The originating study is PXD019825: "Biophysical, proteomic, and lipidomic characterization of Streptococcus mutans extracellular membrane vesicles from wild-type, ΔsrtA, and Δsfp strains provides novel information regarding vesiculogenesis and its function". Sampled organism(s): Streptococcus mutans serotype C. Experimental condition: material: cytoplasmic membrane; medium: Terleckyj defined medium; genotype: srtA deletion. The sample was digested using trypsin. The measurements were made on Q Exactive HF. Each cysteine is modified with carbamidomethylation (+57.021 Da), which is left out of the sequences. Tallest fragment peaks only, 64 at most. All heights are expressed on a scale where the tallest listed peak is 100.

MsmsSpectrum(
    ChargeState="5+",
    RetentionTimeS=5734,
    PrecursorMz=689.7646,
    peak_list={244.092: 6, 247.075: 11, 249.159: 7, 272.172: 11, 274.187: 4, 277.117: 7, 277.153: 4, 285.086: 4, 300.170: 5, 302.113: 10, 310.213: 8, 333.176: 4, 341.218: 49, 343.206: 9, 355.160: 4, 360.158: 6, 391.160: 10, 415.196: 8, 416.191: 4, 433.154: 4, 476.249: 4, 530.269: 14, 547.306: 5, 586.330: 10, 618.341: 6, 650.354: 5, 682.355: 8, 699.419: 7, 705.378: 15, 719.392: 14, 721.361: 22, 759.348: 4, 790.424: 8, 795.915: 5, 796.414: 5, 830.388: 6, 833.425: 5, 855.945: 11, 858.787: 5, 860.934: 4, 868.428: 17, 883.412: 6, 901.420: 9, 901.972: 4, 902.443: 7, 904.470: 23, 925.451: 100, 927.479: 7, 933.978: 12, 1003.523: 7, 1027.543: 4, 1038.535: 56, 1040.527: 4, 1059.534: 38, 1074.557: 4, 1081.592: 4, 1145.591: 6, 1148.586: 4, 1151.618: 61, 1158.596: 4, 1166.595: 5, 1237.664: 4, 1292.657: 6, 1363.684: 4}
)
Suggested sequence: LTLWDMIYINETIKPETPKVPEQPQHPAR (prob. 90%)
Formula: C157H246N40O45S
Calculated mass: 3443.7911 Da
Protein: Dextranase (dexA, Q54443)
Position in protein: 724-752
Taxon: Streptococcus mutans
Matched peaks: y3 343.206, y6 705.378, y7 833.425, y9 1059.534, y9++ 530.269, y10 1158.596, y15++ 855.945, y20++ 1148.586, b3-H2O 310.213